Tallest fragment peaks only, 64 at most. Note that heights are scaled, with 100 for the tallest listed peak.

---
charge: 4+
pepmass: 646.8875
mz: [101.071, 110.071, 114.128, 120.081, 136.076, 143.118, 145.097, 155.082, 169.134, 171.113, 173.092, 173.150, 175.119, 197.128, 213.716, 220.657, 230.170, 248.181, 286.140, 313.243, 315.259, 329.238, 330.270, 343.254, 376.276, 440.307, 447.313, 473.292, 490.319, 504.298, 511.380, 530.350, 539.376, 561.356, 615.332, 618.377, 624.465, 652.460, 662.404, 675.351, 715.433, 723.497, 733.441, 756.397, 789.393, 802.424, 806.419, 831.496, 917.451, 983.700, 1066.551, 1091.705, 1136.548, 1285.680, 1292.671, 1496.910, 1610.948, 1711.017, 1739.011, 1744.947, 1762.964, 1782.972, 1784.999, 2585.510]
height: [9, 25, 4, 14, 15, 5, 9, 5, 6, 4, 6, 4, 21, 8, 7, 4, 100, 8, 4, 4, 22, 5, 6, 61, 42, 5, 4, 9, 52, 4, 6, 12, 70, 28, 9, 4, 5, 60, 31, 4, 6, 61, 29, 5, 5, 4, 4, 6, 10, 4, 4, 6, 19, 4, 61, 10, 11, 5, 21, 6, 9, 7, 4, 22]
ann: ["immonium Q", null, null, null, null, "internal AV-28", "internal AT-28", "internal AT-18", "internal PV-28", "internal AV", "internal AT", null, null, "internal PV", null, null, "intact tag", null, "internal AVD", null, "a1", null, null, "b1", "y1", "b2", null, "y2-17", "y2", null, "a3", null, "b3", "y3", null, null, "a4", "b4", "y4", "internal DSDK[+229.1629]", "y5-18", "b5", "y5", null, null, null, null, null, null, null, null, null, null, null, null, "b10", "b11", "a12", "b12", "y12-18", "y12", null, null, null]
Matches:
1. [+229.1629]-IPVIAVDSDK[+229.1629]NQLATANK[+229.1629] [0.99]
Elemental formula: C106[13C]12H201N26[15N]3O34; Calculated mass: 2583.5204 Da; Intensity explained: 69%; Bonds covered: 14 of 17; Stretches of unproven order: D7-K10

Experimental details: The sample was obtained from Homo sapiens. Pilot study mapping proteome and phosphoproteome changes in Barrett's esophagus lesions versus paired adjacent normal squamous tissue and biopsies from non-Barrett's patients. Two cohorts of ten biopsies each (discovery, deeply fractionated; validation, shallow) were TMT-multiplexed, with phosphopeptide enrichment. Conditions of this sample: material: esophageal biopsy; multiplexed: Barrett's esophagus, paired adjacent normal and non-Barrett's control biopsies. The protein sample was treated with trypsin for digestion. Mass spectrometer used: Q Exactive HF-X. These are deconvoluted peaks, so an ion of higher charge, the precursor included, can appear at its 1+ m/z.